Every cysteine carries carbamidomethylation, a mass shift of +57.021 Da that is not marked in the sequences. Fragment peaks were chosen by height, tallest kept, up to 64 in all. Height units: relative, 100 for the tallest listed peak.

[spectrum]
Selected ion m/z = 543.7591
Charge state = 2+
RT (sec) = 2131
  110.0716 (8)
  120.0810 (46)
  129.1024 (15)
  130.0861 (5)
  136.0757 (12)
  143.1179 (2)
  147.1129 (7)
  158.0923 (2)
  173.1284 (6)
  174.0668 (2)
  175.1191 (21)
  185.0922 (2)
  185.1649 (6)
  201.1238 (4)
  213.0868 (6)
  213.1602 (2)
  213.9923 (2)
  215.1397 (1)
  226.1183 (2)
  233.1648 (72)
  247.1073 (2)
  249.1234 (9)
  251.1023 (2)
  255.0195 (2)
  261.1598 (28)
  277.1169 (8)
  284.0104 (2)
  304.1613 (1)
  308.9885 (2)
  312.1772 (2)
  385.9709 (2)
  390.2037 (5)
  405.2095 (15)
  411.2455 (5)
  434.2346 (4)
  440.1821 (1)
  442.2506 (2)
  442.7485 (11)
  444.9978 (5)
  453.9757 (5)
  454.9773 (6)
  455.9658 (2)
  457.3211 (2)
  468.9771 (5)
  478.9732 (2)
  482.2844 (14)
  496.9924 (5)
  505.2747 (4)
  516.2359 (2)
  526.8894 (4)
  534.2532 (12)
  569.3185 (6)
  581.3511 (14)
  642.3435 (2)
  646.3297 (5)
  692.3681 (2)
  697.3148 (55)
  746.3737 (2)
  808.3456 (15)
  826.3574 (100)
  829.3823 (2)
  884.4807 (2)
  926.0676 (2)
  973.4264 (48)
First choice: IFEYETQ[Deamidated]R
Confidence in the match: 99%
Modified residues: deamidation on Q7
Monoisotopic mass: 1085.5029 Da
Explained intensity: 70%
Bond coverage: 7 of 7
Protein: Emerin (EMD, P50402)
Location: 38-45
Species: Homo sapiens
Measured neutral mass: 1085.504 Da
Residues the ladder does not order: none
Explained peaks: 826.3574 y6, 233.1648 a2, 697.3148 y5, 973.4264 y7, 120.0810 imm F, 261.1598 b2, 175.1191 y1, 808.3456 y6-H2O, 405.2095 y3, 534.2532 y4, 136.0757 imm Y, 249.1234 internal FE-CO, 277.1169 internal FE, 390.2037 b3, 158.0923 y1-NH3, 516.2359 y4-H2O, 440.1821 internal FEY, 304.1613 y2

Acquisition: Organism of origin: Homo sapiens. Digested with trypsin. Fragmentation = HCD.